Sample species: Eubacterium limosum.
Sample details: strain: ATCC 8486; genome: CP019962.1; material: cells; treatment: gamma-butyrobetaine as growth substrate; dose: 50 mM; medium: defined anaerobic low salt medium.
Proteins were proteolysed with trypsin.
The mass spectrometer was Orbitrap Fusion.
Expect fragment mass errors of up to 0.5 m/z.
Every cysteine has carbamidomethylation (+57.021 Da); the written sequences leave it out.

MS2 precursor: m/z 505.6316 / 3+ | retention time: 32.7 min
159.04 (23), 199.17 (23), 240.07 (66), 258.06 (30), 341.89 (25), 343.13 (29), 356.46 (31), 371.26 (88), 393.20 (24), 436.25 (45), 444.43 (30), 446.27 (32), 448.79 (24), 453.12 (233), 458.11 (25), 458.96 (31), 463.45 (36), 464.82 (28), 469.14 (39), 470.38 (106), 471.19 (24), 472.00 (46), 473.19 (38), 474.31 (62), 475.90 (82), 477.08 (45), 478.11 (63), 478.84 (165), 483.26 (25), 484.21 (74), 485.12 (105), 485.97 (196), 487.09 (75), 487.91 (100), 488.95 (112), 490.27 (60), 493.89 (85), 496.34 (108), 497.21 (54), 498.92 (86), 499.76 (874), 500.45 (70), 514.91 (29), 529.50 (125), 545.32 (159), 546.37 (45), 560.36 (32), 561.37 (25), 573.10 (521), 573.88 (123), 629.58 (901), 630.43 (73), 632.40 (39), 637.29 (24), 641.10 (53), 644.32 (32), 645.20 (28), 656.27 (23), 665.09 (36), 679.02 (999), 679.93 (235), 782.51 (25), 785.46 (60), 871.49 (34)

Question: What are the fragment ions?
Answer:
y4	446.27
y5	545.32
y6	644.32
y8 2+	444.43
y10 2+	529.50
y11 2+	573.10
y12 2+	629.58
y13 2+	679.02
y13 3+	453.12
b2	159.04
b3	258.06
b4	371.26
b9	871.49
b10 2+	485.97
precursor-H2O 3+	499.76
y5 isotope	546.37

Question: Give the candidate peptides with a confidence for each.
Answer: GTVLSVADKVVEAVK
Certainty: confident

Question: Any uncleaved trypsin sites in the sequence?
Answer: Total missed: 1 (after K9).